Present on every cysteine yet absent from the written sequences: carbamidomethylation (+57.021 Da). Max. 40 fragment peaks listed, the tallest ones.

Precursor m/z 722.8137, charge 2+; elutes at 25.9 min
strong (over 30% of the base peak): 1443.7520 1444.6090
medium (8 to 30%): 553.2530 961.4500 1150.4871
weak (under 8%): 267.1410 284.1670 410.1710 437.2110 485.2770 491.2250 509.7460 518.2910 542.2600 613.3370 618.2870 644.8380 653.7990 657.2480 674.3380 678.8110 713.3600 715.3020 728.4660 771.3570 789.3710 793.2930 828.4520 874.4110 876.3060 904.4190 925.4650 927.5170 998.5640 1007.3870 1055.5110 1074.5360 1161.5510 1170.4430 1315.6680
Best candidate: FFDMDHVDYQK - 90%
Mods: none; Molecular formula: C66H89N15O20S; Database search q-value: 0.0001; Precursor neutral mass: 1443.613 Da; Order not fixed by the main ion series: Q10-K11
Assignments: b3 = 410.1710, y4 = 553.2530, y6 = 789.3710, b6 = 793.2930, y7 = 904.4190, b8 = 1007.3870, y9 = 1150.4871, b9 = 1170.4430, precursor = 1444.6090
Probable second peptide in the scan: TGASMAVLETGGPVR, charge 2, m/z 723.37; its peaks: y5 = 485.2770, b7 = 618.2870, y8 = 828.4520, y9 = 927.5170, y10 = 998.5640

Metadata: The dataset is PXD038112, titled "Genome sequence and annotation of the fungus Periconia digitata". Species of origin: Periconia digitata. Proteomic data were generated to support genome annotation of the fungus Periconia digitata, grown in several liquid media. Mycelium proteins were extracted sequentially with different buffers and analysed by LC-MS/MS. Sample conditions: strain: Y3 (CNCM I-4278); material: mycelium. Peptides were produced with trypsin as the protease. Which instrument? timsTOF Pro.